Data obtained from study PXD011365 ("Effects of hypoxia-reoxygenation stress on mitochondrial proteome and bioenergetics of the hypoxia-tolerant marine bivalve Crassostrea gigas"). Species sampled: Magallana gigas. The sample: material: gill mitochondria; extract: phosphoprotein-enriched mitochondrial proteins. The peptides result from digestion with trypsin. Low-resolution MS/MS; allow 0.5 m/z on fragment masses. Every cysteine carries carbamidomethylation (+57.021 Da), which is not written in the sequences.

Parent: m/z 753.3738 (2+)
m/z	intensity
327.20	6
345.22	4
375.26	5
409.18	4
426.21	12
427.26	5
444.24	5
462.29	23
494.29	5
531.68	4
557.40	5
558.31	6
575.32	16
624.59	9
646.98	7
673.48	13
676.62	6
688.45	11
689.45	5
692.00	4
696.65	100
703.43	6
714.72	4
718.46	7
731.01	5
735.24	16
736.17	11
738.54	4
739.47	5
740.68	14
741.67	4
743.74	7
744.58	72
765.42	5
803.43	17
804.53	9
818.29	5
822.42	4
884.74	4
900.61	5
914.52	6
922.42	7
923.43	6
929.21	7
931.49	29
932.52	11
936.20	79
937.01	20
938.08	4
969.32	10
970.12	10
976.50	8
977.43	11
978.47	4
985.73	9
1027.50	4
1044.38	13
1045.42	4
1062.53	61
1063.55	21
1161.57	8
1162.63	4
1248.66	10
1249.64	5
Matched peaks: 375.26 (y3 +LSR) | 462.29 (y4 +S) | 575.32 (y5 +L) | 688.45 (y6 +L) | 803.43 (y7 +D) | 931.49 (y8 +Q) | 1062.53 (y9 +M) | 1161.57 (y10 +V) | 1248.66 (y11 +S) | 673.48 (y12^2+ +P) | 703.43 (b6) | 818.29 (b7 +D) | 1044.38 (b9 +LL) | 558.31 (y5-17) | 914.52 (y8-17) | 327.20 (b3-18) | 426.21 (b4-18) | 1027.50 (b9-17) | 744.58 (precursor-18^2+) | 427.26 (b4-18 iso1) | 689.45 (y6 iso1) | 804.53 (y7 iso1) | 932.52 (y8 iso1) | 1045.42 (b9 iso1) | 1063.55 (y9 iso1) | 1162.63 (y10 iso1) | 1249.64 (y11 iso1)
Best hit: CPSVMQDLLSLSR, very high
Modified residues: only the fixed ones
Chemical formula: C62H108N18O21S2
Theoretical neutral mass: 1504.7378 Da
Matched intensity: 48%
Bonds covered: 10 of 12
Order taken from the database: L11-R13